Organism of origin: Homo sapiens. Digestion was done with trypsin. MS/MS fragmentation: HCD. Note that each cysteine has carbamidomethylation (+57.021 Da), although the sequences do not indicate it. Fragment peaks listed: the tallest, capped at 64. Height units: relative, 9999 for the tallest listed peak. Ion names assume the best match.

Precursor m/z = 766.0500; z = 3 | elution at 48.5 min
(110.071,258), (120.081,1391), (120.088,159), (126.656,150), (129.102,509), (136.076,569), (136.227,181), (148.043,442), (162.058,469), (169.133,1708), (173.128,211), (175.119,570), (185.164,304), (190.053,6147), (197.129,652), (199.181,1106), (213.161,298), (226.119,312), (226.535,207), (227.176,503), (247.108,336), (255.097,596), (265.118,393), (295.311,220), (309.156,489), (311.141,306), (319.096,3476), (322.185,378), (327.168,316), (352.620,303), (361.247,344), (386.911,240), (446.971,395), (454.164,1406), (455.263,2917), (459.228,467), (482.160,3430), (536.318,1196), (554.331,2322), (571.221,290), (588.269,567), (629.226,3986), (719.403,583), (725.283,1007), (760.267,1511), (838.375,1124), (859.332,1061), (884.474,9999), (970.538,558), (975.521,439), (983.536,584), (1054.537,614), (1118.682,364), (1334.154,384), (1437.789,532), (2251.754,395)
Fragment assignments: 175.119 (y1); 322.185 (y2); 884.474 (y7); 983.536 (y8); 1437.789 (y12); 719.403 (y12++); 190.053 (b1); 319.096 (b2); 482.160 (b3); 629.226 (b4); 760.267 (b5); 859.332 (b6); 255.097 (b2-CH4SO); 162.058 (a1); 454.164 (a3); 169.133 (int(VP-CO)); 197.129 (int(VP)); 309.156 (int(PTQ-H2O)); 311.141 (int(YF)); 327.168 (int(PTQ)); 455.263 (int(PTQK)); 554.331 (int(PTQKV)); 571.221 (int(EYFM)); 110.071 (Imm-H); 120.081 (Imm-F); 136.076 (Imm-Y)
Top hit: [+42.0106]-M[+15.9949]EYFMVPTQKVPSLQHFR (confidence 0.99)
PTMs: acetylation on the N-terminus and oxidation on M1 | Elemental formula: C105H158N26O28S2 | Calculated monoisotopic mass: 2295.1180 Da | Error: +4.4 ppm | Species: Homo sapiens